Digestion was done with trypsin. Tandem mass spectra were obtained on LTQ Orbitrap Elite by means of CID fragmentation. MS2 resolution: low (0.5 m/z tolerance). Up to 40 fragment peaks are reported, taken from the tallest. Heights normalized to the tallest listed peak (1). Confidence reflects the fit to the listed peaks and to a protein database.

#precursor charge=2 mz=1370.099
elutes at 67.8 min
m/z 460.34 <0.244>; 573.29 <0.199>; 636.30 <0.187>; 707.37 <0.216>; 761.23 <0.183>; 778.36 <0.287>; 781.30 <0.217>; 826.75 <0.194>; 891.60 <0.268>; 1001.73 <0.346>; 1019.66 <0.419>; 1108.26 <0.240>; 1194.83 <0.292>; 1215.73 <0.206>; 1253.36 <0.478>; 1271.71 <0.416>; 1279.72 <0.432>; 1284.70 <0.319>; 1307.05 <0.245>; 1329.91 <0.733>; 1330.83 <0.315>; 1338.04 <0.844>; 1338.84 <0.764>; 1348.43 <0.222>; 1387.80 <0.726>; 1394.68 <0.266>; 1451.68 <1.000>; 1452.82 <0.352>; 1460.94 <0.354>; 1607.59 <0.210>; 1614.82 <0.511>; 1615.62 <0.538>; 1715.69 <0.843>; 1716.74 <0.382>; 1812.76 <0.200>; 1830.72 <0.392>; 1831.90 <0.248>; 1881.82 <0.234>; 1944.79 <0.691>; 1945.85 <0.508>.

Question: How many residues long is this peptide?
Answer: 25 residues.

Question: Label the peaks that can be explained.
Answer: y4 (460.34); y5 +L (573.29); y9 (1019.66); y11 +M[Oxidation]I (1279.72); y12 +D (1394.68); y13 +G (1451.68); y14 +Y (1614.82); y15 +T (1715.69); y16 +D (1830.72); y17 +N (1944.79); y23(2+) (1284.70); b15 (1607.59); y16-18 (1812.76); b6-17 (636.30); b7-17 (707.37); b8-17 (778.36); b9-18 (891.60); b11-17 (1108.26); y13 iso1 (1452.82); y15 iso1 (1716.74); y16 iso1 (1831.90); y17 iso1 (1945.85)

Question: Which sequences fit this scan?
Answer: GNYGFNAANDTYGDM[Oxidation]IEM[Oxidation]GILDPTK (near certain)

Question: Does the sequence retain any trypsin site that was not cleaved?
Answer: Zero.

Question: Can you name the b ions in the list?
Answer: b15.

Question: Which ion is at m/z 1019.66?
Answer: The peak at m/z 1019.66 is assigned to y9, which represents the last 9 residues (EMGILDPTK), charge 1+.

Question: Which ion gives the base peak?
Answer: Ion: y13. m/z: 1451.68. Corresponds to the last 13 residues (GDMIEMGILDPTK), charge 1+.